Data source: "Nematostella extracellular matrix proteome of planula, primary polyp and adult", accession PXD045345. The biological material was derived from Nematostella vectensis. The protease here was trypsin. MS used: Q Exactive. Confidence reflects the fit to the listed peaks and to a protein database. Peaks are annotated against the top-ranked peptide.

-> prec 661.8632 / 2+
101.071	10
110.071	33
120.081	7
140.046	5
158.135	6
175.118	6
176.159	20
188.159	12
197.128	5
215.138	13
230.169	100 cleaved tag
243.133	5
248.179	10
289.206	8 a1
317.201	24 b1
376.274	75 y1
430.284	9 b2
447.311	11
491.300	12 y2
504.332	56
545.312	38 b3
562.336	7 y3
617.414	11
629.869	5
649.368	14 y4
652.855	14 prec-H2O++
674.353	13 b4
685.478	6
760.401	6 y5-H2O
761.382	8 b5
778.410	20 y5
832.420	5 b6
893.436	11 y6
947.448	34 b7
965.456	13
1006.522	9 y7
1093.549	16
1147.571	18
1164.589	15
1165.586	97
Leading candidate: (+229.16)-SLDESADK(+229.16)
Estimated confidence: high
Mods: a TMT 6/10/11-plex tag on the N-terminus and a TMT 6/10/11-plex tag on K8
Calculated monoisotopic mass: 1321.7131 Da
Mass error: -1.0 ppm
Species: Nematostella vectensis
Order taken from the database: none